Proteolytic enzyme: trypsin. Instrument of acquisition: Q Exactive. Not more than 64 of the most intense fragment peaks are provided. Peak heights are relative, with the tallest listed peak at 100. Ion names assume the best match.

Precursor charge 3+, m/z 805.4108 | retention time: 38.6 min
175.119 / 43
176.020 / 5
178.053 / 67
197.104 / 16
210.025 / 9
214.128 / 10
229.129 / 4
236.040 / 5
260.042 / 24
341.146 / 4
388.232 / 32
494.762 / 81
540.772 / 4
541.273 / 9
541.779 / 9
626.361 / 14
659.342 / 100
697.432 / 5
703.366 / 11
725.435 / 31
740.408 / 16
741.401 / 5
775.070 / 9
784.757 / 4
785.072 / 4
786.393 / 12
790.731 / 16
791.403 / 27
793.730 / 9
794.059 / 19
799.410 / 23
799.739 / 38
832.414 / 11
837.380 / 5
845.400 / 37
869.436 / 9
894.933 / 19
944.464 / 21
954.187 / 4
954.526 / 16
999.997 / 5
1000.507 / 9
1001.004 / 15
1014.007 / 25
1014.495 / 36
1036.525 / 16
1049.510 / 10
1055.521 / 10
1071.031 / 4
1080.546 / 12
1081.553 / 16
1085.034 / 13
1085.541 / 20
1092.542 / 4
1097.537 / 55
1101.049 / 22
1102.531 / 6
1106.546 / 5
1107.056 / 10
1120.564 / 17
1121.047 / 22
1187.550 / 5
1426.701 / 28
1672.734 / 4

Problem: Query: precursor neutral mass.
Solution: That works out to 2413.211 Da: (m/z − 1.00728) × 3.

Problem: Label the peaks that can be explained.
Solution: 175.119 y1; 197.104 b2-NH3; 214.128 b2; 229.129 y2-NH3; 388.232 y4; 494.762 y9^2; 626.361 b6; 659.342 y12^2; 697.432 a7; 703.366 y7; 725.435 b7; 799.410 precursor-H2O^3; 799.739 precursor-NH3^3; 832.414 y8; 845.400 y15^2; 894.933 y16^2; 944.464 y17^2; 1001.004 y18^2; 1014.007 b18^2; 1036.525 y19^2; 1049.510 b19^2; 1085.034 b20^2; 1085.541 y10-H2O; 1092.542 y20-NH3^2; 1097.537 b10; 1101.049 y20^2; 1120.564 b21^2; 1187.550 y11-NH3; 1426.701 b13

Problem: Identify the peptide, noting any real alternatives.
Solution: GREALVVPC(cam)DLTDRESVEAAAR (99%)